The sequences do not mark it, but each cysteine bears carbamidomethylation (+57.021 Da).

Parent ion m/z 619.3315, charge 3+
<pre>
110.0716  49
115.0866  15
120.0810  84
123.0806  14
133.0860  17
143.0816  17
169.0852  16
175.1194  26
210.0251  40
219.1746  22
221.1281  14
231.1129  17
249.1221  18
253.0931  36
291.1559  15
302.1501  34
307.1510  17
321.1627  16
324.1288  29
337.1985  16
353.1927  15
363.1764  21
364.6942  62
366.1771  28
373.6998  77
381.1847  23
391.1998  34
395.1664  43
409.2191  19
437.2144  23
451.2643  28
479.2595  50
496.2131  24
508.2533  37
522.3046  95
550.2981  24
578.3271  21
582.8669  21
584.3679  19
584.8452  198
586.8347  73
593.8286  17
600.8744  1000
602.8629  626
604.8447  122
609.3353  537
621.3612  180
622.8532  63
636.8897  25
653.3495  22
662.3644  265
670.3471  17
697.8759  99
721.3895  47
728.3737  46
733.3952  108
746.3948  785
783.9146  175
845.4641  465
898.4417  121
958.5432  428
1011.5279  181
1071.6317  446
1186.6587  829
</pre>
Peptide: AAFTAAHDLLVHSALYR
Posterior probability: 0.99
Runners-up: none in contention
Modifications: none; Elemental formula: C85H130N24O23; Calculated mass: 1854.9741 Da; Error: -0.8 ppm; Bond coverage: 14 of 16; Protein match: Uncharacterized protein (CHLRE_09g405500v5, A0A2K3DF70); Protein positions: 190-206; Observed mass: 1854.973 Da; Peptide ends: one end was not made by the enzyme; Order not shown by the fragments: L15-Y16
Annotation: 175.1194 is y1, 451.2643 is y3, 522.3046 is y4, 609.3353 is y5, 746.3948 is y6, 373.6998 is y6++, 845.4641 is y7, 958.5432 is y8, 1071.6317 is y9, 1186.6587 is y10, 593.8286 is y10++, 662.3644 is y11++, 697.8759 is y12++, 733.3952 is y13++, 783.9146 is y14++, 143.0816 is b2, 391.1998 is b4, 898.4417 is b9, 1011.5279 is b10, 728.3737 is y6-H2O, 364.6942 is y6-H2O++, 653.3495 is y11-H2O++, 115.0866 is a2, 221.1281 is internal FT-CO, 231.1129 is internal FT-H2O, 249.1221 is internal FT, 253.0931 is internal HD, 324.1288 is internal AHD, 366.1771 is internal HDL, 395.1664 is internal AAHD, 409.2191 is internal HSAL, 437.2144 is internal AHDL, 479.2595 is internal HDLL, 110.0716 is immonium H, 120.0810 is immonium F

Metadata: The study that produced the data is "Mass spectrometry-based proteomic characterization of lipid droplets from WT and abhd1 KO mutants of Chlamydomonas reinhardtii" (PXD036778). The origin of the sample is Chlamydomonas reinhardtii. Sample details: material: isolated lipid droplets; treatment: nitrogen starvation; genotype: abhd1-2 knockout. Digestion enzyme: trypsin. Analysis was carried out on Q Exactive HF.